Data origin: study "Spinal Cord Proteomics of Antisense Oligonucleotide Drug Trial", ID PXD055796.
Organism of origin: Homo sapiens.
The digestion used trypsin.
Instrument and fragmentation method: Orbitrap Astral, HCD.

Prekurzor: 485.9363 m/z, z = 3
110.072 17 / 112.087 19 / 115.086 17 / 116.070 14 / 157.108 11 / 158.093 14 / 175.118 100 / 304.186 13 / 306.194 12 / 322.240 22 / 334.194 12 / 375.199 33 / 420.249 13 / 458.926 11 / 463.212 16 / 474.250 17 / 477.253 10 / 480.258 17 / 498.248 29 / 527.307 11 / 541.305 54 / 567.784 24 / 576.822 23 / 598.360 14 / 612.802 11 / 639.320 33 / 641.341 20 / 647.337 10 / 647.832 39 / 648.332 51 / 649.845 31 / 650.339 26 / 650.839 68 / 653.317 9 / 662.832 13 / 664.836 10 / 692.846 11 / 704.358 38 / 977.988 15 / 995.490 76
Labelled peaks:
175.118	y1 +R
375.199	y3 +AE
704.358	y6 +SLE
995.490	y9 +PGH
498.248	y9²⁺
420.249	b5²⁺
541.305	b7²⁺ +LE
576.822	b8²⁺ +A
641.341	b9²⁺ +E
157.108	y1-H2O
158.093	y1-NH3
598.360	b3-NH3
480.258	parent-NH3³⁺
110.072	H immonium
112.087	R-NH3 immonium
Hits:
  [TMTpro]-RPGHSLEAER [99%]
Modifications: a TMTpro tag on the N-terminus | Bonds covered: 6 of 9 | Protein match: Huntingtin-interacting protein 1-related protein (HIP1R, O75146) | Observed mass: 1454.787 Da | Order not shown by the fragments: P2-H4, L6-E7